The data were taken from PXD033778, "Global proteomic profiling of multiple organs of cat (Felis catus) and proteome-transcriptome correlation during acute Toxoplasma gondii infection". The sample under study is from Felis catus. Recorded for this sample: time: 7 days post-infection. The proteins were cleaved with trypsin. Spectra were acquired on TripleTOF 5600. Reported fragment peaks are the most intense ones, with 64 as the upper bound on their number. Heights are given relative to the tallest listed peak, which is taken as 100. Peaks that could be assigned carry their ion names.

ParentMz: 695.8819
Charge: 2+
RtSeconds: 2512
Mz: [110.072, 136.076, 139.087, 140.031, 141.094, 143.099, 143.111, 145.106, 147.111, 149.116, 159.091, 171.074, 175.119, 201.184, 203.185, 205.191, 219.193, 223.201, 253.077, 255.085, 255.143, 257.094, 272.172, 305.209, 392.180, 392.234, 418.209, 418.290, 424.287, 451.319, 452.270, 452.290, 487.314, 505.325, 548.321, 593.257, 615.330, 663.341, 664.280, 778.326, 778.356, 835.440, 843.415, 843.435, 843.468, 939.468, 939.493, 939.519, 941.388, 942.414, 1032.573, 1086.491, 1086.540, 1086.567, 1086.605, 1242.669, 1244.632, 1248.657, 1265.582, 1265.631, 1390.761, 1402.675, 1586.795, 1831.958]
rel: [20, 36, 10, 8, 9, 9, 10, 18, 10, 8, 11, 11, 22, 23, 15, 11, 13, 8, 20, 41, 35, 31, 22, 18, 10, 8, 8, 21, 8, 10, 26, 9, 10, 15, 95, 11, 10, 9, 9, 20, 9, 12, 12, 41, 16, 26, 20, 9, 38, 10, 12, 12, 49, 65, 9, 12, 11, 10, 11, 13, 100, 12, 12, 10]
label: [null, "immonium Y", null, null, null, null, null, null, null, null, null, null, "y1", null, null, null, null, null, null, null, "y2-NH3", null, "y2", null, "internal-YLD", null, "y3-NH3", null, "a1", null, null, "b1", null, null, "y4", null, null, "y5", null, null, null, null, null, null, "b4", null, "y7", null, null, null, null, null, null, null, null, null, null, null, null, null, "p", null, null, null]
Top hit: (itraq8)-FYLDLYPR
Match confidence: 0.99
Mods: an iTRAQ 8-plex tag on the N-terminus
Calculated mass: 1389.7599 Da
Mass error: -7.7 ppm
Bonds covered: 5 of 7
Precursor neutral mass: 1389.749 Da
Order not fixed by the main ion series: Y2-L3, L5-Y6